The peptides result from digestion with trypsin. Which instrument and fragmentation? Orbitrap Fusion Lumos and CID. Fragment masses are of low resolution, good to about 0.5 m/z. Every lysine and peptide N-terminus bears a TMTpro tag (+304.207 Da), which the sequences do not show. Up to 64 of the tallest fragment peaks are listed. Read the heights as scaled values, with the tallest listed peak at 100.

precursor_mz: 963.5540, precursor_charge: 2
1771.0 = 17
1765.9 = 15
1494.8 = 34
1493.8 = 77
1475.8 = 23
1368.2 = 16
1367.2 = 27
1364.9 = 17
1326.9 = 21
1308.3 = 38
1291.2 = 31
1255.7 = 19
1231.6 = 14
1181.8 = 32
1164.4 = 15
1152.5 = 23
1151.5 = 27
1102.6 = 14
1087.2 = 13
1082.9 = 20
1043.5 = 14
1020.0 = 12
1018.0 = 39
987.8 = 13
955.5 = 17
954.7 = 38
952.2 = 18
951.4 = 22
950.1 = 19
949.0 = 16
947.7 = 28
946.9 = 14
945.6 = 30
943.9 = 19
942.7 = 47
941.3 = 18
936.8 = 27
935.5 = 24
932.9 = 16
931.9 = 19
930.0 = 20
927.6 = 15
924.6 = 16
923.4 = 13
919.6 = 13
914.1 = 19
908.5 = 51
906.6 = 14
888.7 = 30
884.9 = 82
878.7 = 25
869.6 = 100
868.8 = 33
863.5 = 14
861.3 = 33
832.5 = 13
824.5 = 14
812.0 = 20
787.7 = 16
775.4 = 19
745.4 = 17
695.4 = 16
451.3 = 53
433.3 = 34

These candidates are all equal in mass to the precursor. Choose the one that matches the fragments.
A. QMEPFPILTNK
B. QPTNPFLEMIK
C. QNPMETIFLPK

(B)

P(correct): 0.95
Peaks accounted for: b1 (433.3), y1 (451.3), y3 (695.4), b4 (745.4), y4 (824.5), y5-H2O (919.6), prec-H2O^2+ (954.7), b7 (1102.6), y7 (1181.8), b8 (1231.6), b10 (1475.8), y10 (1493.8), y10 M+1 (1494.8)